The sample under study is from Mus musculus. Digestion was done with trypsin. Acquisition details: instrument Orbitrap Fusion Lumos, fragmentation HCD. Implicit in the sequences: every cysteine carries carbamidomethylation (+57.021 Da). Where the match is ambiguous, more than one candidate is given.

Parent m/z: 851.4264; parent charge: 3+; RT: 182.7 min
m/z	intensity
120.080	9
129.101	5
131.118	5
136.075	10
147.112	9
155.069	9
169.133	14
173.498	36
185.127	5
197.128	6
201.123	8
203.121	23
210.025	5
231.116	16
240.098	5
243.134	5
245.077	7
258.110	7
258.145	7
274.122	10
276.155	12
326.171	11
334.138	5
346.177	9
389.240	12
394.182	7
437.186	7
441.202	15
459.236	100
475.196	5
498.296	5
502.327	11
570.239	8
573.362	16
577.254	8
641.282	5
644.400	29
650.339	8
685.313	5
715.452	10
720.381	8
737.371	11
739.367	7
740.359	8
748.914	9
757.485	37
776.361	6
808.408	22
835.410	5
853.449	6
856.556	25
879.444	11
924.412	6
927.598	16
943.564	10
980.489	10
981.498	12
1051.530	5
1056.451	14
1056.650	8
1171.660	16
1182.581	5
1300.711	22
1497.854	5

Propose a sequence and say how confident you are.
MVYSTCSLNPVEDEAVIAALLEK
Estimated confidence: high, 99%
Runners-up: none found

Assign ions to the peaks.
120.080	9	?
129.101	5	y1-H2O
131.118	5	?
136.075	10	immonium Y
147.112	9	y1
155.069	9	?
169.133	14	?
173.498	36	?
185.127	5	?
197.128	6	?
201.123	8	?
203.121	23	a2
210.025	5	?
231.116	16	b2
240.098	5	?
243.134	5	?
245.077	7	?
258.110	7	?
258.145	7	y2-H2O
274.122	10	?
276.155	12	y2
326.171	11	internal PVE
334.138	5	?
346.177	9	?
389.240	12	y3
394.182	7	b3
437.186	7	?
441.202	15	internal PVED
459.236	100	?
475.196	5	internal CSLN
498.296	5	?
502.327	11	y4
570.239	8	internal PVEDE
573.362	16	y5
577.254	8	?
641.282	5	internal PVEDEA
644.400	29	y6
650.339	8	?
685.313	5	?
715.452	10	?
720.381	8	?
737.371	11	?
739.367	7	?
740.359	8	?
748.914	9	y14^2+
757.485	37	y7
776.361	6	?
808.408	22	?
835.410	5	?
853.449	6	?
856.556	25	y8
879.444	11	?
924.412	6	b8-H2O
927.598	16	y9
943.564	10	?
980.489	10	?
981.498	12	?
1051.530	5	?
1056.451	14	b9
1056.650	8	y10
1171.660	16	y11
1182.581	5	?
1300.711	22	y12
1497.854	5	?
Likely co-fragmented peptide: LCYVALDFEQEMATAASSSSLEK/3 at m/z 850.73, with b2 274.122, b3 437.186, y6 650.339, b6 720.381, y7 737.371, y8 808.408, b7 835.410, y9 879.444, y10 980.489, y11 1051.530